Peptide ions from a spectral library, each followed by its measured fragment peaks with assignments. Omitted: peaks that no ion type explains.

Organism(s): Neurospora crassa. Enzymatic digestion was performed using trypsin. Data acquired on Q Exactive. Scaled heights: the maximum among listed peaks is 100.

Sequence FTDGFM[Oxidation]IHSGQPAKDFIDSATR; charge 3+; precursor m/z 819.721
101.072 : 6 = imm(Q), 110.072 : 16 = imm(H), 120.081 : 100 = imm(F), 169.097 : 5 = PA internal, 175.119 : 16 = y1,
221.129 : 31 = a2, 225.099 : 7 = HS internal, 231.113 : 9 = b2-H2O, 249.124 : 10 = b2, 251.151 : 4 = IH internal,
297.191 : 6 = PAK internal, 320.124 : 6 = DGF internal, 410.178 : 9 = HSGQ internal, 434.237 : 43 = y4, 526.771 : 5 = y9^2,
549.264 : 17 = y5, 610.817 : 12 = y11^2, 662.348 : 14 = y6, 746.868 : 5 = y14^2, 809.416 : 30 = y7,
815.404 : 15 = y15^2, 924.444 : 37 = y8, 1052.546 : 12 = y9, 1220.629 : 23 = y11, 1492.749 : 6 = y14
Posterior probability: 99%

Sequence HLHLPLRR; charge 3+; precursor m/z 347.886
110.072 : 100 = imm(H), 112.087 : 11 = imm(R-NH3), 157.109 : 5 = y1-H2O, 158.093 : 12 = y1-NH3, 175.119 : 73 = y1,
223.156 : 36 = a2, 251.150 : 36 = b2, 271.180 : 7 = y4^2, 367.244 : 6 = PLR internal, 370.199 : 14 = b3-H2O,
396.253 : 7 = y6^2, 452.795 : 7 = y7^2, 524.332 : 12 = y4-NH3, 541.357 : 12 = y4
Posterior probability: 99%